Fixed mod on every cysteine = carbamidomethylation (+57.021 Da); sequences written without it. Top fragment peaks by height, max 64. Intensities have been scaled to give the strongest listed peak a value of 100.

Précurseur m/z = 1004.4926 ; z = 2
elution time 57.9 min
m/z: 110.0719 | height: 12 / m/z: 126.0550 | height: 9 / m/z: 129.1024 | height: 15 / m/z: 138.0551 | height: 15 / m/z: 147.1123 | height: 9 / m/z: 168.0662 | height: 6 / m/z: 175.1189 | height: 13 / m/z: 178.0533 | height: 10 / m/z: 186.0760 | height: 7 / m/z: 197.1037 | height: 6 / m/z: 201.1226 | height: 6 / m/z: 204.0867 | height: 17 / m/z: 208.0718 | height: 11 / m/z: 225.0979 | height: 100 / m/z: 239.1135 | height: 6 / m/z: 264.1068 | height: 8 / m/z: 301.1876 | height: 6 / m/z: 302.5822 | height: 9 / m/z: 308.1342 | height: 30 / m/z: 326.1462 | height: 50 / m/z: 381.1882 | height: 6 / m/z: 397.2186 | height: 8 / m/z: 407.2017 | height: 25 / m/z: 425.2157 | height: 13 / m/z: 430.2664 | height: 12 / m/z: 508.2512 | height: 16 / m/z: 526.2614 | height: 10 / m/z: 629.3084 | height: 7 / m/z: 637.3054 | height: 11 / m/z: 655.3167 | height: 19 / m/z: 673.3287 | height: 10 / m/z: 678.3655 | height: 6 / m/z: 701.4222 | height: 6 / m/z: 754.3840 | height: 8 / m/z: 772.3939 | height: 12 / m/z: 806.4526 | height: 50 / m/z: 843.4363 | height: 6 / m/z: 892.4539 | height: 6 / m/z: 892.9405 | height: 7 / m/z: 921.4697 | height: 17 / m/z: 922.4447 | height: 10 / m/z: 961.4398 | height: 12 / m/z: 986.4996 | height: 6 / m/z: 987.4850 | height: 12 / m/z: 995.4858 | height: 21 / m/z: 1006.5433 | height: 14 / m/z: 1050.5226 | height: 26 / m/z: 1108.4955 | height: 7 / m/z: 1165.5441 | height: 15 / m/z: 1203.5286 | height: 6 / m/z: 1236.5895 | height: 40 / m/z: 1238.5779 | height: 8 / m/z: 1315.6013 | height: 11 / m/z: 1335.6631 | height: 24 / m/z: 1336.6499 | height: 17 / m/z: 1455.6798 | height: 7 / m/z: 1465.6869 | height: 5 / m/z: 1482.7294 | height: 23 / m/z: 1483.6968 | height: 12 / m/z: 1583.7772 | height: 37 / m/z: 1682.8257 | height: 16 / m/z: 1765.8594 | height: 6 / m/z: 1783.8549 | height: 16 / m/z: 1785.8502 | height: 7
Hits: {"SHTVTFVADEN[+0.9840]GYRPSVK": 0.99}
Modifications: deamidation on N11 | Elemental formula: C88H134N24O30 | Cleavages seen: 12 of 17 | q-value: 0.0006 | Source protein: Uncharacterized protein (GEV33_010524, A0A8J6HDV0) | Residues: 348-365 | Taxon: Tenebrio molitor | Observed mass: 2006.971 Da | Residues whose order the peaks leave open: S1-H2, G12-R14, P15-V17
Fragment annotation: 110.07 -> imm. H | 129.10 -> y1-H2O | 147.11 -> y1 | 197.10 -> a2 | 201.12 -> int TV | 225.10 -> b2 | 239.11 -> int HT | 308.13 -> b3-H2O | 326.15 -> b3 | 397.22 -> a4 | 407.20 -> b4-H2O | 425.22 -> b4 | 430.27 -> y4 | 508.25 -> b5-H2O | 526.26 -> b5 | 655.32 -> b6-H2O | 673.33 -> b6 | 754.38 -> b7-H2O | 772.39 -> b7 | 806.45 -> y7 | 843.44 -> b8 | 892.45 -> y16^2 | 921.47 -> y8 | 922.44 -> b17-H2O^2 | 995.49 -> precursor-H2O^2 | 1050.52 -> y9 | 1165.54 -> y10 | 1236.59 -> y11 | 1335.66 -> y12 | 1465.69 -> y13-NH3 | 1482.73 -> y13 | 1583.78 -> y14 | 1682.83 -> y15 | 1765.86 -> y16-H2O | 1783.85 -> y16

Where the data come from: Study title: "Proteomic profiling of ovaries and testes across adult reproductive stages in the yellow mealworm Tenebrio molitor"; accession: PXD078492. The specimen is from Tenebrio molitor. Sample details: material: ovary; time: 1 days post-eclosion. The proteins were cleaved with trypsin. Acquired on Q Exactive HF with HCD.